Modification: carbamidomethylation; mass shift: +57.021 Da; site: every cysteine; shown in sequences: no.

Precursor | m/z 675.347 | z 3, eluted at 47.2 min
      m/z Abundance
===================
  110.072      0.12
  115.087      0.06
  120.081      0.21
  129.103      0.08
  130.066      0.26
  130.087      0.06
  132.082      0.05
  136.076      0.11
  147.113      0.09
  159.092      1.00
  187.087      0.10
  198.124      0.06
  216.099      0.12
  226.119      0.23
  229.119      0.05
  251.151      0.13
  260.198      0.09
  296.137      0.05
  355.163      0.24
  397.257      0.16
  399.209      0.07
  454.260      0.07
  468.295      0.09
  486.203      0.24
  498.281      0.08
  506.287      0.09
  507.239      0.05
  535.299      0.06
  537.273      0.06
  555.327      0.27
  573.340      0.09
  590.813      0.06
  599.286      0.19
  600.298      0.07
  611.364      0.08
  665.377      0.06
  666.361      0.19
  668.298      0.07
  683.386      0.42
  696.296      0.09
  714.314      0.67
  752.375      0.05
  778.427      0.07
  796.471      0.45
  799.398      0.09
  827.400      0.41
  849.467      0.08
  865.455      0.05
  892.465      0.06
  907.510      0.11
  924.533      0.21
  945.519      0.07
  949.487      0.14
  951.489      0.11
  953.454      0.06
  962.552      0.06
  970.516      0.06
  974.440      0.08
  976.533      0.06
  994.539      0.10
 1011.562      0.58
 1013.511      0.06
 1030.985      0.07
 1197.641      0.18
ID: PQEMIDIWSQLQSAHLK, probability 99%
Source protein: N-acetyllactosaminide beta-1,3-N-acetylglucosaminyltransferase 2 (B3GNT2, Q9NY97); Location: 380-396; Precursor neutral mass: 2023.019 Da; Residues the ladder does not order: P1-Q2
Ion assignments: imm W = 159.092 | b6 = 714.314 | y9 = 1011.562 | y7 = 796.471 | y6 = 683.386 | b7 = 827.400 | y5 = 555.327 | b3 = 355.163 | b4 = 486.203 | b2 = 226.119 | y8 = 924.533 | y6-NH3 = 666.361 | b5 = 599.286 | y10 = 1197.641 | y3 = 397.257 | internal-HL = 251.151 | imm H = 110.072 | internal-SQ = 216.099 | y8-NH3 = 907.510 | y9-NH3 = 994.539 | y4 = 468.295 | y9++ = 506.287 | y2 = 260.198 | y1 = 147.113 | y1-H2O = 129.103 | y6-H2O = 665.377 | a2 = 198.124 | y10-NH3++ = 590.813 | y1-NH3 = 130.087 | internal-SAH = 296.137 | internal-ID = 229.119

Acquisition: The biological material was derived from Homo sapiens. The enzyme used for digestion was trypsin. Fragmentation mode: HCD.